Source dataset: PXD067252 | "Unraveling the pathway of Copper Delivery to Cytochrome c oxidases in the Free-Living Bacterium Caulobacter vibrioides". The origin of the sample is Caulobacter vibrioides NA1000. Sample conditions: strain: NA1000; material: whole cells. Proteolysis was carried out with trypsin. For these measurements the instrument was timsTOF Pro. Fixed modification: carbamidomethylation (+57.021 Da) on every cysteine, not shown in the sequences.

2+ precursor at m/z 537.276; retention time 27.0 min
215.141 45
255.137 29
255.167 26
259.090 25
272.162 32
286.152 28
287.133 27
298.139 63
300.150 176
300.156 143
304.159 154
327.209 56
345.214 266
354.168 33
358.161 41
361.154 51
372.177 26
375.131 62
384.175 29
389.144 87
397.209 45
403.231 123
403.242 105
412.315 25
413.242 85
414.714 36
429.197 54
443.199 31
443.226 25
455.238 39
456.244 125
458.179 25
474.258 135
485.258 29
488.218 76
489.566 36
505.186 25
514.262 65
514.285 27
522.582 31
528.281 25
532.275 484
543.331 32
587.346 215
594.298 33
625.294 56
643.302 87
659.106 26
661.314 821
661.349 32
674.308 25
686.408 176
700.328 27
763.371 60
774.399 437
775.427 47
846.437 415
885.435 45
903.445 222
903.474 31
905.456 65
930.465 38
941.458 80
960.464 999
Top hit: LGELEEVER
P(correct): 0.99
Other contenders: none
Mods: none
Matched intensity: 57%
Cleavages seen: 7 of 8
Protein match: Zn-dependent protease family protein (CCNA_00311, A0A0H3C495)
Protein's organism: Caulobacter vibrioides
Neutral mass: 1072.537 Da
Order not shown by the fragments: E8-R9
Annotated peaks: 259.090 is int. EE; 272.162 is a3+; 286.152 is y2-H2O+; 287.133 is y2-NH3+; 300.156 is b3+; 304.159 is y2+; 354.168 is int. ELE-H2O; 358.161 is int. EEV; 372.177 is int. ELE; 403.231 is y3+; 413.242 is b4+; 429.197 is int. GELE; 443.226 is y7-H2O++; 514.262 is y4-H2O+; 528.281 is parent-H2O++; 532.275 is y4+; 643.302 is y5-H2O+; 661.314 is y5+; 774.399 is y6+; 885.435 is y7-H2O+; 903.445 is y7+; 960.464 is y8+
Likely co-fragmented peptide: LDCVLEPTK [z=2] - 345.214 is y3+; 474.258 is y4+; 488.218 is b4+; 686.408 is y6+; 846.437 is y7+